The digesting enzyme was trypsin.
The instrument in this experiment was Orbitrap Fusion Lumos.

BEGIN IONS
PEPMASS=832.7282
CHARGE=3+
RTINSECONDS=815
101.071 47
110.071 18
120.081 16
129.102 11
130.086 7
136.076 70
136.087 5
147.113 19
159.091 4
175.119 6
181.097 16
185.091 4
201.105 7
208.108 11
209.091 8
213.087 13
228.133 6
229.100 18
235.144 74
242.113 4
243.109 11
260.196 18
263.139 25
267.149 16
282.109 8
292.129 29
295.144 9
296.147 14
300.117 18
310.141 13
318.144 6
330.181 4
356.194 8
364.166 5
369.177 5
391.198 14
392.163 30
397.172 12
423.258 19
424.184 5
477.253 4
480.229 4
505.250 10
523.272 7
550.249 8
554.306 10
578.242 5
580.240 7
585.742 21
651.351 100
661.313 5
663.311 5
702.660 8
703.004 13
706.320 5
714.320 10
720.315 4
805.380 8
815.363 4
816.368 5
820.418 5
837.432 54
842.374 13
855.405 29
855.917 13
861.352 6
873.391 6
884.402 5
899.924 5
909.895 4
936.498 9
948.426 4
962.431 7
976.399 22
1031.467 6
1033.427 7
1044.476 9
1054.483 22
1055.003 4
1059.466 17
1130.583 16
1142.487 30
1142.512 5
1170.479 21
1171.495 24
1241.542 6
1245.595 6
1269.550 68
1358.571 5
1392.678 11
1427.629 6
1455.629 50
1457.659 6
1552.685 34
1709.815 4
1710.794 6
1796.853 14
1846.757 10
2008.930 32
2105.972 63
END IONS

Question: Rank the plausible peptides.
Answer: VYQPPDSPGYFDGHVWPMYLK
ID confidence: 0.99

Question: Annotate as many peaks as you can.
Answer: 147.113 -> y1, 260.196 -> y2, 423.258 -> y3, 554.306 -> y4, 651.351 -> y5, 837.432 -> y6, 936.498 -> y7, 1130.583 -> y9, 1245.595 -> y10, 1392.678 -> y11, 1709.815 -> y14, 855.405 -> y14^2, 1796.853 -> y15, 2008.930 -> y17, 2105.972 -> y18, 702.660 -> y18^3, 263.139 -> b2, 391.198 -> b3, 884.402 -> b8, 129.102 -> y1-H2O, 130.086 -> y1-NH3, 1044.476 -> y18-H2O^2, 235.144 -> a2, 185.091 -> internal-SP, 201.105 -> internal-PM-CO, 213.087 -> internal-PD, 229.100 -> internal-PM, 242.113 -> internal-SPG, 282.109 -> internal-PDS-H2O, 292.129 -> internal-YQ, 300.117 -> internal-PDS, 310.141 -> internal-PPD, 318.144 -> internal-PGY, 392.163 -> internal-PMY, 397.172 -> internal-PPDS, 505.250 -> internal-PMYL, 578.242 -> internal-WPMY, 580.240 -> internal-PGYFD, 101.071 -> imm. Q, 110.071 -> imm. H, 120.081 -> imm. F, 136.076 -> imm. Y, 159.091 -> imm. W